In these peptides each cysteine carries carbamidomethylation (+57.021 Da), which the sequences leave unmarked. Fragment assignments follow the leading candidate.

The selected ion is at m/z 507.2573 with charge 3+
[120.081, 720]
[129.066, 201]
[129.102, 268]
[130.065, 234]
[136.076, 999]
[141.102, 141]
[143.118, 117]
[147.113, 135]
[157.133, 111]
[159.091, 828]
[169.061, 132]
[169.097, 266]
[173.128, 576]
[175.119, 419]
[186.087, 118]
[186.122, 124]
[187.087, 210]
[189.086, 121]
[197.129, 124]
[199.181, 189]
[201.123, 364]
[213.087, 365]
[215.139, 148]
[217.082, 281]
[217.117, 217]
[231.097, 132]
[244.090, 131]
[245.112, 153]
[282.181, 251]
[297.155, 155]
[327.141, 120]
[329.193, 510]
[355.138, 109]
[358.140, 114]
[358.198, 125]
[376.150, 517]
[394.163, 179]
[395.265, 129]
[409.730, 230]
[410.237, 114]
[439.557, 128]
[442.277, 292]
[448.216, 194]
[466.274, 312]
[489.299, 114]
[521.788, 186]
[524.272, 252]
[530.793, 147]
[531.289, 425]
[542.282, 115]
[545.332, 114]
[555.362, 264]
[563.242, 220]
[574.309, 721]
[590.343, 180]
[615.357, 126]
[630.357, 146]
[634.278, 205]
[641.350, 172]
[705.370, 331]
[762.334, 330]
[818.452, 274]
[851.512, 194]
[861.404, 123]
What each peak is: y1 +R 175.119, y3 +WK 489.299, y4 +T 590.343, y5 +D 705.370, y6 +L 818.452, y6 2+ 409.730, y7 2+ +L 466.274, y8 2+ +E 530.793, y9 2+ +S 574.309, y8-H2O 2+ 521.788, b2-H2O 169.061, b3-H2O 355.138, imm(W) 159.091
Peptide matches:
1. EGWSELLDTWKR | 99%
Calculated monoisotopic mass: 1518.7467 Da
Precursor error: +2.2 ppm
Matched intensity: 25%
Bond coverage: 8 of 11
Observed mass: 1518.750 Da

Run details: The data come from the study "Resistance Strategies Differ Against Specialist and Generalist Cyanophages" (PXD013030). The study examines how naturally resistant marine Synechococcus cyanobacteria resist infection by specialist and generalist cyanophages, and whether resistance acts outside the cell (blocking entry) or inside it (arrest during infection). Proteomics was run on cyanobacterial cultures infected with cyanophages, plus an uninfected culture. Sample conditions: organism: Synechococcus; treatment: cyanophage infection. Peptides were generated by digestion with trypsin. The instrument was Q Exactive, and the fragmentation method was HCD.